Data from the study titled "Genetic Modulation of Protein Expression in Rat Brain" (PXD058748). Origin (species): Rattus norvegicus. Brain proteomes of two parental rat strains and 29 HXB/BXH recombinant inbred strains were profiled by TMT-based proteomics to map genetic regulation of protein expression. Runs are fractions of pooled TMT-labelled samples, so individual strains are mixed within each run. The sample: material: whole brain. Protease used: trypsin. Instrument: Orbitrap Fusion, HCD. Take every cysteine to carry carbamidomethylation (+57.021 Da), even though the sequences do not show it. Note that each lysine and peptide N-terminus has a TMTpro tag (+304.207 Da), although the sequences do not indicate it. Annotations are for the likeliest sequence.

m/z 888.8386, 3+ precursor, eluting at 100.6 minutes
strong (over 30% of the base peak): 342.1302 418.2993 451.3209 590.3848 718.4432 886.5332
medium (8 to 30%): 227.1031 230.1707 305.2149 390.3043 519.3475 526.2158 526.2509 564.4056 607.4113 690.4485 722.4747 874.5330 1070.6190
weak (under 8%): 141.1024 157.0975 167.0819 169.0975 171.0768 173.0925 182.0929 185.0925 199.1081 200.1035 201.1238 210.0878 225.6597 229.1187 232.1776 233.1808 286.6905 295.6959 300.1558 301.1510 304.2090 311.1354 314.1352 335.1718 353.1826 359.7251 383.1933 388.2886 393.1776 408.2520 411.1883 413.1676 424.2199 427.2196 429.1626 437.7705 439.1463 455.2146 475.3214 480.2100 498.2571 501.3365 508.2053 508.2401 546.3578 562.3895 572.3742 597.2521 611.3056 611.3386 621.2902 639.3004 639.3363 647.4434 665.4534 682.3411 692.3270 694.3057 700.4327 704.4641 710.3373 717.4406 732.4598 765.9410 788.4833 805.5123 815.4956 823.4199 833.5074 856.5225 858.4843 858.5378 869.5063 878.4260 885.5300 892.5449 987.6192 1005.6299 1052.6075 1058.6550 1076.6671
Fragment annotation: y1 at 451.32; y2 at 564.41; y3 at 665.45; y4 at 722.47; y5 at 869.51; b1 at 418.30; b2 at 519.35; b3 at 590.38; b4 at 718.44; b5 at 815.50; b6 at 886.53; b8 at 1070.62; y3-H2O at 647.44; y4-H2O at 704.46; y5-CH4SO at 805.51; y6-CH4SO at 892.54; y7-CH4SO at 1005.63; y8-CH4SO at 1076.67; b2-H2O at 501.34; b3-H2O at 572.37; b4-H2O at 700.43; b8-H2O at 1052.61; a1 at 390.30; a3 at 562.39; a4 at 690.45; a6 at 858.54; int PA-CO at 141.10; int PS-CO at 157.10; int PS-H2O at 167.08; int PA at 169.10; int TA at 173.09; int PS at 185.09; int PE-CO at 199.11; int AQ at 200.10; int LS at 201.12; int PE at 227.10; int DL at 229.12; int DLA at 300.16; int TAQ at 301.15; int SPE at 314.14; int PED at 342.13; int PAPS at 353.18; int PSPE at 411.19; int SPED at 429.16; int PEDL at 455.21; int PSPED at 526.22; int PEDLA at 526.25; int PSPEDL at 639.30; int PEDLAL at 639.34; cleaved tag at 305.21
Best hit: LTAQPAPSPEDLALSM[Oxidation]GTIK
Match confidence: probable
Modifications: oxidation on M16 | Elemental formula: C105[13C]14H200N24[15N]4O37S | Matched intensity: 76% | Bonds covered: 12 of 19 | Neutral mass: 2663.494 Da